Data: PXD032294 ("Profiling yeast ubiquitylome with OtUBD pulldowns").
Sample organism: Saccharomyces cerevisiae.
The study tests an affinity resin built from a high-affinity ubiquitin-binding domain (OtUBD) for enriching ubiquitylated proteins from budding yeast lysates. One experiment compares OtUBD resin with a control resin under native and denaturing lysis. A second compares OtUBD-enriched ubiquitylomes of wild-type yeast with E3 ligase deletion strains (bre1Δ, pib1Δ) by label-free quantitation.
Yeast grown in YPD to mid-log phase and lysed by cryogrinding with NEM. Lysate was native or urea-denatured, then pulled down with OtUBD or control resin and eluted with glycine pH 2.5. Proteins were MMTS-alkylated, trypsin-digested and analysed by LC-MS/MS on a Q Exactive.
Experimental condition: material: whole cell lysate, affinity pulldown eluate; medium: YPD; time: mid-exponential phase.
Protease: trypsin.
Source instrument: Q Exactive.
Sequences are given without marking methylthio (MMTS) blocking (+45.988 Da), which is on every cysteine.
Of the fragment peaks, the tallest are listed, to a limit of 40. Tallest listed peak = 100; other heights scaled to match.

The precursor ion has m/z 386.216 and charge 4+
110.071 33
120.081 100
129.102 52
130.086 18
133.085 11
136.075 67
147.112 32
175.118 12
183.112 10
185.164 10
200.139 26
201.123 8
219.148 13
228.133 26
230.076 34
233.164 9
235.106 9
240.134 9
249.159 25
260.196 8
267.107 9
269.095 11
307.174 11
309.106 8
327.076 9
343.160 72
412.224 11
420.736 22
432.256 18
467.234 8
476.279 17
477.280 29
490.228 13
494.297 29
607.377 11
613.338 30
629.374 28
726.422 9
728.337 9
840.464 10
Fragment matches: 147.112 y1, 476.279 y4, 613.338 y5, 307.174 y5^2, 726.422 y6, 840.464 y7, 420.736 y7^2, 477.280 y8^2, 230.076 b2, 343.160 b3, 490.228 b4, 129.102 y1-18, 130.086 y1-17, 412.224 y7-17^2, 200.139 IN-28 internal, 228.133 IN internal, 467.234 HSNK internal, 110.071 imm(H), 120.081 imm(F)
Best match: NDIFVINIHSNKK 0.99
Elemental formula: C69H112N20O20
Monoisotopic mass: 1540.8362 Da
Share of listed intensity explained: 63%
Protein match: Aspartokinase (HOM3, P10869)
Position in protein: 360-372
Order not fixed by the main ion series: N1-D2, S10-K12